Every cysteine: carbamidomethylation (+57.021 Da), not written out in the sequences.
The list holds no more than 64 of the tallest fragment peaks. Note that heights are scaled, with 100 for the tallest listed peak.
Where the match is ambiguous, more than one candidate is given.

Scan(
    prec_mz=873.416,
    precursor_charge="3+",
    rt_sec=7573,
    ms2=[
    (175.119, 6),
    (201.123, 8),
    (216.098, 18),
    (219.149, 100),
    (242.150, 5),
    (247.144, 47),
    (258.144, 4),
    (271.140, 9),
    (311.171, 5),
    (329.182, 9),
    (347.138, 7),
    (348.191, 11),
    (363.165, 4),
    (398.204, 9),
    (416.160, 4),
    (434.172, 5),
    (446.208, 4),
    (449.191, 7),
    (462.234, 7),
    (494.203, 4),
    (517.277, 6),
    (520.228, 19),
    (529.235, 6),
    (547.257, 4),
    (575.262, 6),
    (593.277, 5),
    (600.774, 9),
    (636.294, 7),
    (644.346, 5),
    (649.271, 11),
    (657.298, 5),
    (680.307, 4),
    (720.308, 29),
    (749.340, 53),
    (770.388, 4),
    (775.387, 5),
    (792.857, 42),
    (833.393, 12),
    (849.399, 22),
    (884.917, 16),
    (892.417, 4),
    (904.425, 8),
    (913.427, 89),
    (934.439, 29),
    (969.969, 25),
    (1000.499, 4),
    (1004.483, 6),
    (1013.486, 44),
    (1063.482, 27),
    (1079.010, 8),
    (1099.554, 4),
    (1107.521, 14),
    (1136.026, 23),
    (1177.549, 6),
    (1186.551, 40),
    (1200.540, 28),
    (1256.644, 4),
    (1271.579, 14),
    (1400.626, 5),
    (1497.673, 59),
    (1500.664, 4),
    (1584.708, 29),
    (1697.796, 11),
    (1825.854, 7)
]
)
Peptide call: FVTGGMSLGALSPEAHETIAEACNR, secure, 99%
Chemical formula: C110H176N32O38S2 | Matched intensity: 91% | Protein match: Glutamate synthase [NADPH] large chain (gltB, O67512) | Protein's organism: Aquifex aeolicus | Observed mass: 2617.226 Da | Residues whose order the peaks leave open: F1-V2, C23-N24
Labelled peaks:
ion	m/z
y1	175.119
y3	449.191
y4	520.228
y5	649.271
y6	720.308
y7	833.393
y8	934.439
y9	1063.482
y10	1200.540
y10²⁺	600.774
y11	1271.579
y11²⁺	636.294
y12	1400.626
y13	1497.673
y13²⁺	749.340
y14	1584.708
y14²⁺	792.857
y15	1697.796
y15²⁺	849.399
y16²⁺	884.917
y17	1825.854
y17²⁺	913.427
y18²⁺	969.969
y19²⁺	1013.486
y20²⁺	1079.010
y21²⁺	1107.521
y22²⁺	1136.026
y23²⁺	1186.551
b2	247.144
b3	348.191
b5	462.234
b6	593.277
b7	680.307
y17-H2O²⁺	904.425
y19-H2O²⁺	1004.483
y23-H2O²⁺	1177.549
b6-H2O	575.262
b8-H2O	775.387
a2	219.149
int. VT	201.123
int. TGG	216.098
int. LGA	242.150
int. VTG	258.144
int. SLGA	329.182
int. TGGM	347.138

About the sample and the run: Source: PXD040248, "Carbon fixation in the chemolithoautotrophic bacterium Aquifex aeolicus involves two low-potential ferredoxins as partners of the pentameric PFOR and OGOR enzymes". The sample derives from Aquifex aeolicus. The sample: strain: VF5; material: cells; medium: SME mineral medium with thiosulfate under H2/CO2; time: late exponential phase; extract: total protein extract (5% SDS), S-Trap digestion. Digestion protease: trypsin. MS instrument: Q Exactive | fragmentation: HCD.